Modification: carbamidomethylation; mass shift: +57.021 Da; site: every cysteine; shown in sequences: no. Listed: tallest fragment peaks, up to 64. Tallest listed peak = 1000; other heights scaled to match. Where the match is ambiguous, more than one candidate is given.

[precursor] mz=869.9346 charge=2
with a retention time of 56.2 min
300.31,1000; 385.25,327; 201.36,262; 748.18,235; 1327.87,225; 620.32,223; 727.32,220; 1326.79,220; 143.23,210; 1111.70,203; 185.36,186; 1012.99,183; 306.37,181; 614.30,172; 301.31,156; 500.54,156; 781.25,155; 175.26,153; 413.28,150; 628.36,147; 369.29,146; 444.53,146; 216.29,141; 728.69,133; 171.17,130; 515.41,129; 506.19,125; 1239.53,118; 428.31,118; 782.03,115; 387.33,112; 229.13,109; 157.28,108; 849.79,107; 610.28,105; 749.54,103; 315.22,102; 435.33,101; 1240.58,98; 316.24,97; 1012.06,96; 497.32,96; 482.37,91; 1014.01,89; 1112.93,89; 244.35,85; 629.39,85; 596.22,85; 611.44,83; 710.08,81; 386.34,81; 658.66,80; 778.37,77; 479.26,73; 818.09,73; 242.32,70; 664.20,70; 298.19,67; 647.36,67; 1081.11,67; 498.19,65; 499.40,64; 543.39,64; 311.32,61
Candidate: IADISQVYTQNAEMR
Conf.: very likely
Elemental formula: C73H119N21O26S
Precursor error: +11.0 ppm
Cleavages seen: 10 of 14
Order not shown by the fragments: I1-A2, V7-Q10
Peak assignments:
mz,ion
175.26,y1 +R
306.37,y2 +M
435.33,y3 +E
506.19,y4 +A
620.32,y5 +N
1111.70,y9
1239.53,y10 +Q
1326.79,y11 +S
664.20,y11 2+
185.36,b2 +IA
300.31,b3 +D
413.28,b4 +I
500.54,b5 +S
628.36,b6 +Q
482.37,b5-H2O
385.25,a4
157.28,a2 or y1-H2O
1240.58,y10 isotope
1327.87,y11 isotope

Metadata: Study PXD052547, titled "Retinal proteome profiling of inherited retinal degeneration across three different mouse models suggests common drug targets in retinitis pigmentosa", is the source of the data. This one is from Mus musculus. The sample was digested using trypsin. The instrument in this experiment was Orbitrap Fusion Lumos; ions were fragmented by HCD. Fragment m/z values are accurate only to about 0.5.